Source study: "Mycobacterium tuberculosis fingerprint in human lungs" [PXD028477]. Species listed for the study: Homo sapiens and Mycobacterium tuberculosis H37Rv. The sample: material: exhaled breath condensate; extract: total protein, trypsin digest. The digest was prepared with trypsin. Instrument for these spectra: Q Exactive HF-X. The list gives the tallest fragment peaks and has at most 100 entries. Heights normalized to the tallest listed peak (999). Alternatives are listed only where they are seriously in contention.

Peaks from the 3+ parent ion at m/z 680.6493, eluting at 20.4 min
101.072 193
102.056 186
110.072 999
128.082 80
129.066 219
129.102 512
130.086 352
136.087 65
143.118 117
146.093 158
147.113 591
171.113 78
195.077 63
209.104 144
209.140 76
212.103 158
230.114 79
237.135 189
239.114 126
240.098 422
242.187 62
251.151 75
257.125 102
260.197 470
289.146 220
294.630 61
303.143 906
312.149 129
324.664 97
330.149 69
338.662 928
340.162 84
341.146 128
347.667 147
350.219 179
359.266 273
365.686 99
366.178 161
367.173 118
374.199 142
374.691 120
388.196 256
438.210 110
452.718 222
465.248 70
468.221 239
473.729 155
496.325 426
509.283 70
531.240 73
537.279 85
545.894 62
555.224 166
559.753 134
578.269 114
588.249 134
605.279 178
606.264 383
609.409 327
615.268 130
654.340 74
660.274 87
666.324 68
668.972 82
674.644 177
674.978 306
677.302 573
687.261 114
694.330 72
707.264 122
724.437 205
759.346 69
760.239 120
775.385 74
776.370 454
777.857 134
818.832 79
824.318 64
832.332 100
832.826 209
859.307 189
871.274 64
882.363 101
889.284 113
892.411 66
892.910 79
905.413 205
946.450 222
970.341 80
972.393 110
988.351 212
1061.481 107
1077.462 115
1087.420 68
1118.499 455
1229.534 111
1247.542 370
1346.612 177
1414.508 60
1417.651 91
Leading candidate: QQTQHAVEGDC(cys)DIHVLK
Chance of being right: 0.90
Elemental formula: C83H134N26O30S2
Theoretical neutral mass: 2038.9201 Da
Bond coverage: 14 of 16
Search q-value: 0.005
Stretches of unproven order: T3-Q4
What each peak is: {"147.113": "y1+", "260.197": "y2+", "359.266": "y3+", "496.325": "y4+", "609.409": "y5+", "724.437": "y6+", "946.450": "y7+", "473.729": "y7++", "1061.481": "y8+", "531.240": "y8++", "1118.499": "y9+", "559.753": "y9++", "1247.542": "y10+", "1346.612": "y11+", "1417.651": "y12+", "777.857": "y13++", "892.411": "y15++", "257.125": "b2+", "312.149": "b5++", "694.330": "b6+", "347.667": "b6++", "129.102": "y1-H2O+", "130.086": "y1-NH3+", "242.187": "y2-H2O+", "1229.534": "y10-H2O+", "615.268": "y10-H2O++", "239.114": "b2-H2O+", "240.098": "b2-NH3+", "340.162": "b3-H2O+", "341.146": "b3-NH3+", "468.221": "b4-H2O+", "605.279": "b5-H2O+", "606.264": "b5-NH3+", "303.143": "b5-H2O++", "677.302": "b6-NH3+", "338.662": "b6-H2O++", "775.385": "b7-H2O+", "776.370": "b7-NH3+", "388.196": "b7-H2O++", "905.413": "b8-NH3+", "452.718": "b8-H2O++", "1077.462": "b10-NH3+", "1414.508": "b12-NH3+", "707.264": "b12-H2O++", "832.332": "b14-H2O++", "832.826": "b14-NH3++", "882.363": "b15-NH3++", "101.072": "a1+", "674.644": "precursor-H2O+++", "674.978": "precursor-NH3+++", "143.118": "int AV-CO", "171.113": "int AV", "209.104": "int HA", "209.140": "int HV-CO", "212.103": "int QT-H2O", "230.114": "int QT", "237.135": "int HV", "251.151": "int IH", "350.219": "int IHV", "366.178": "int DIH", "367.173": "int TQH", "438.210": "int TQHA", "465.248": "int DIHV", "102.056": "imm(E)", "110.072": "imm(H)", "892.910": "y15++ isotope"}